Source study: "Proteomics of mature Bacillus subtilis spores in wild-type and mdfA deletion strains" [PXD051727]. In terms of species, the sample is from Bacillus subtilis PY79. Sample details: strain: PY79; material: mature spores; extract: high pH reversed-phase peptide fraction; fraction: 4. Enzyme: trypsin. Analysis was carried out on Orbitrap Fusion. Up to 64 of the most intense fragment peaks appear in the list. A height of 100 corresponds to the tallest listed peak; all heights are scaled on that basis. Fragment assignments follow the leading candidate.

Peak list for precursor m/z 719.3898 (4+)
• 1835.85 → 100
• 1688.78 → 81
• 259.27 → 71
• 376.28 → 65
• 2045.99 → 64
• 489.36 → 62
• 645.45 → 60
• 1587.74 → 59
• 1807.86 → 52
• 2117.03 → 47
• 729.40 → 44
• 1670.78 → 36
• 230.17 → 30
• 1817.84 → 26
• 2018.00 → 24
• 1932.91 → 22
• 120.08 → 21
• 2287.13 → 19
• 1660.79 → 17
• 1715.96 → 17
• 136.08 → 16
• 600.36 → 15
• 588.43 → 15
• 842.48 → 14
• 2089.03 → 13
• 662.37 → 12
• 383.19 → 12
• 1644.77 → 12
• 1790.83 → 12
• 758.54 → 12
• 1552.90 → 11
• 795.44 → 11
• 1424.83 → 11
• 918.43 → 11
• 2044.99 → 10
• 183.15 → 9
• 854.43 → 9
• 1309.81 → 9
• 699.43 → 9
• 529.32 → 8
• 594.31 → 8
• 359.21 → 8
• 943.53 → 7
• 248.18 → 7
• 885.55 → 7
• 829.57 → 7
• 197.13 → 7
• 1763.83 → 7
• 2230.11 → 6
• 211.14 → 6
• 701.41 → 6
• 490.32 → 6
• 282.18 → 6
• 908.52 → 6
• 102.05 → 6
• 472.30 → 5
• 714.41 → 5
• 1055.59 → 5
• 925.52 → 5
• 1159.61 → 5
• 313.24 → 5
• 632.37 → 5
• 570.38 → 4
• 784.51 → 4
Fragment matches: {"y1 +K[TMT6plex]": 376.28, "y2 +L": 489.36, "y3 +V": 588.43, "y4 +G": 645.45, "y5 +I": 758.54, "y6 +A": 829.57, "y11": 1424.83, "y12 +Q": 1552.90, "y13 +Y": 1715.96, "b1 +[TMT6plex]-E": 359.21, "b2 +L": 472.30, "b3 +G": 529.32, "b4 +A": 600.36, "b5 +E": 729.40, "b6 +L": 842.48, "b7 +T": 943.53, "b9 +SE": 1159.61, "b12 +YQD[Cation:Na]": 1587.74, "b13 +T": 1688.78, "b14 +F": 1835.85, "b15 +P": 1932.91, "b16 +L": 2045.99, "b17 +A": 2117.03, "b18 +I": 2230.11, "b19 +G": 2287.13, "b7-H2O": 925.52, "b13-H2O": 1670.78, "b14-H2O": 1817.84, "a5": 701.41, "a13": 1660.79, "a14": 1807.86, "a16": 2018.00, "a17": 2089.03, "internal-PL-CO": 183.15, "internal-PL": 211.14, "internal-PLA": 282.18, "imm(E)": 102.05, "imm(F)": 120.08, "imm(Y)": 136.08, "intact tag": 230.17}
Possible sequences:
1. [TMT6plex]-ELGAELTSEYQDTFPLAIGVLK[TMT6plex] and a sodium ion in place of a proton (+21.982 Da), position not fixed by the fragments, probability 0.90
Protein: Hypoxanthine-guanine phosphoribosyltransferase (hprT, P37472)
Organism: Bacillus subtilis
Precursor neutral mass: 2873.530 Da